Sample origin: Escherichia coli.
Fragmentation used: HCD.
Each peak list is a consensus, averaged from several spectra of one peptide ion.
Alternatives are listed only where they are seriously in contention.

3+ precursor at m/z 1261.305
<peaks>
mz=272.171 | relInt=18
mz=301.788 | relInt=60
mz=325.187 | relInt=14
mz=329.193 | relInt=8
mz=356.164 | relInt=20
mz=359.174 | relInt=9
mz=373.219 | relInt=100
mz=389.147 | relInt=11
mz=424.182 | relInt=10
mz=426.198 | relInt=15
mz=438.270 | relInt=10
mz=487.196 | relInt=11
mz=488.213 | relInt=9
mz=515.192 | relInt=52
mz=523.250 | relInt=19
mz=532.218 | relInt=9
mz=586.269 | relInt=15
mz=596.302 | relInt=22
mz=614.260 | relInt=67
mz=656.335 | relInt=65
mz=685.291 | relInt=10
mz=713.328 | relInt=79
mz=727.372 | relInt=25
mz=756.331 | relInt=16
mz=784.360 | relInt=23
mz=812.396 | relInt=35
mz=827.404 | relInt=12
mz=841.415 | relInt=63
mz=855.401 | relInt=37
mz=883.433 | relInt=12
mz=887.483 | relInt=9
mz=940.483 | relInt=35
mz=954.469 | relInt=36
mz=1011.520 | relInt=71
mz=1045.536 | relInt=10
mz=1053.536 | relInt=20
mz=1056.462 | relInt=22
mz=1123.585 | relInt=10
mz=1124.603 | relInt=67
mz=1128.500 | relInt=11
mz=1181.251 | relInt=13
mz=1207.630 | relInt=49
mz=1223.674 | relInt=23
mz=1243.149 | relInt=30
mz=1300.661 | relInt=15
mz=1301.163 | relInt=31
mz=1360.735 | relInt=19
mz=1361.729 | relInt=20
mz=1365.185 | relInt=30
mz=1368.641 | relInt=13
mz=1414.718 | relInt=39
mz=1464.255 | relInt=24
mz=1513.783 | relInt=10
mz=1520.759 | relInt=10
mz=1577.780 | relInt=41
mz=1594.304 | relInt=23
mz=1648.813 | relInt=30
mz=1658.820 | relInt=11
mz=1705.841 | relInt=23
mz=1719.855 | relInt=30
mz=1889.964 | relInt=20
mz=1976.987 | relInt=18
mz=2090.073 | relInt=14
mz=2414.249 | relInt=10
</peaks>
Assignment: GLAPQEC[Carbamidomethyl]VVVEDAPAGVLSGLAAGC[Carbamidomethyl]HVIAVNAPADTPR 0.99
Modifications: carbamidomethylation on C7 and carbamidomethylation on C25
Chemical formula: C162H265N47O53S2
Intensity explained: 80%
Cleavages seen: 26 of 37
Source protein: Hexitol phosphatase A (hxpA, P77625)
Protein positions: 152-189
Species: Escherichia coli
Fragment assignments:
- 272.171: y2
- 373.219: y3
- 656.335: y6
- 727.372: y7
- 841.415: y8
- 940.483: y9
- 1011.520: y10
- 1124.603: y11
- 1223.674: y12
- 1360.735: y13
- 1520.759: y14
- 1577.780: y15
- 1648.813: y16
- 1719.855: y17
- 1889.964: y19
- 1976.987: y20
- 2090.073: y21
- 1045.536: y21^2+
- 1123.585: y23^2+
- 2414.249: y25
- 1207.630: y25^2+
- 1243.149: y26^2+
- 1300.661: y27^2+
- 1365.185: y28^2+
- 1414.718: y29^2+
- 1464.255: y30^2+
- 1513.783: y31^2+
- 596.302: b6
- 756.331: b7
- 855.401: b8
- 954.469: b9
- 1053.536: b10
- 1368.641: b13
- 827.404: a8
- 325.187: int(PAGV)
- 359.174: int(C[Carbamidomethyl]VV)
- 389.147: int(EC[Carbamidomethyl]V)
- 426.198: int(APQE)
- 438.270: int(PAGVL)
- 488.213: int(EC[Carbamidomethyl]VV)
- 515.192: int(PQEC[Carbamidomethyl])
- 614.260: int(PQEC[Carbamidomethyl]V)
- 713.328: int(PQEC[Carbamidomethyl]VV)
- 1301.163: y27^2+ 13C
- 1361.729: y13 13C